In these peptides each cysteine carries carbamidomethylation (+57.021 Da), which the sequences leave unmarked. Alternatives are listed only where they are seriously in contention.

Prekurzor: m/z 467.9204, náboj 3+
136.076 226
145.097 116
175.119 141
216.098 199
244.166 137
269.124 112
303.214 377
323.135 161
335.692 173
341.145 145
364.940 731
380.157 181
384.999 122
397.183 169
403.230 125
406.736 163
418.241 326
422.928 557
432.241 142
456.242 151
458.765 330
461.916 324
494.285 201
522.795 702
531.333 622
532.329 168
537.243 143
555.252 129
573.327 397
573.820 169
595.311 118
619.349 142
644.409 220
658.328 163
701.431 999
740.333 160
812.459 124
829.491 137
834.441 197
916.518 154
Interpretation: QGATGASQGLLDRK (prob. 99%)
Chemical formula: C57H100N20O21 | Monoisotopic mass: 1400.7372 Da | Explained intensity: 48% | Bonds covered: 8 of 13 | Protein's organism: Homo sapiens | Measured neutral mass: 1400.739 Da
Ion assignments: internal SQ at 216.098, y2 at 303.214, b4-NH3 at 341.145, b5-H2O at 397.183, y7-NH3 2+ at 406.736, y3 at 418.241, y8 2+ at 458.765, p-H2O 3+ at 461.916, y9 2+ at 494.285, y10 2+ at 522.795, b7-H2O at 555.252, y5 at 644.409, y6 at 701.431, b9-H2O at 740.333, y7-NH3 at 812.459, y7 at 829.491, y8 at 916.518

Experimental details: The sample derives from Homo sapiens. MS/MS fragmentation: HCD.